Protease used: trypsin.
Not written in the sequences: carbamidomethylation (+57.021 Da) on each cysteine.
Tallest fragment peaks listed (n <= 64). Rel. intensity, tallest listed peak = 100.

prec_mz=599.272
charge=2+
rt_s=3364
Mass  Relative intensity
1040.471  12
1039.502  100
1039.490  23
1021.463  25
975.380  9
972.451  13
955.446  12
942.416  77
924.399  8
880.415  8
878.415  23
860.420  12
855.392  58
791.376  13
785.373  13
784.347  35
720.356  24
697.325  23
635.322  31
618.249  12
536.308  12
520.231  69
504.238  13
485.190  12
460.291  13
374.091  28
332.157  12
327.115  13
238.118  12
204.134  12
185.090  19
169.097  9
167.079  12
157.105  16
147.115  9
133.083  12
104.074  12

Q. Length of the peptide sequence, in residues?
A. Number of residues: 13.

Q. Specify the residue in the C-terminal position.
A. Residue: lysine (K).

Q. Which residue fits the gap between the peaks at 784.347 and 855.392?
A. The observed gap, 71.045, agrees with the residue mass of alanine (A), 71.037.

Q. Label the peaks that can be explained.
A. {"942.416": "y10", "520.231": "y11^2", "855.392": "y9", "784.347": "y8", "1021.463": "y11-18", "720.356": "y8-64", "1039.490": "y11", "697.325": "y7", "238.118": "b3-18", "169.097": "internal AP", "147.115": "y1", "924.399": "y10-18"}

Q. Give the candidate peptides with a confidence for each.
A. SAPSASSM[Oxidation]GTASK
Estimated probability: 0.99

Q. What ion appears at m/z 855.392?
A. It is y9 at m/z 855.392: the last 9 residues (ASSMGTASK), charge 1+.

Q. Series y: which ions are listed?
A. y1, y7, y8, y9, y10 and y11.

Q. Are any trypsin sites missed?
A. Zero missed sites.

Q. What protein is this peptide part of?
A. UPF0323 lipoprotein jhp_0217 (jhp_0217, Q9ZMK2, Helicobacter pylori), residues 177 to 189.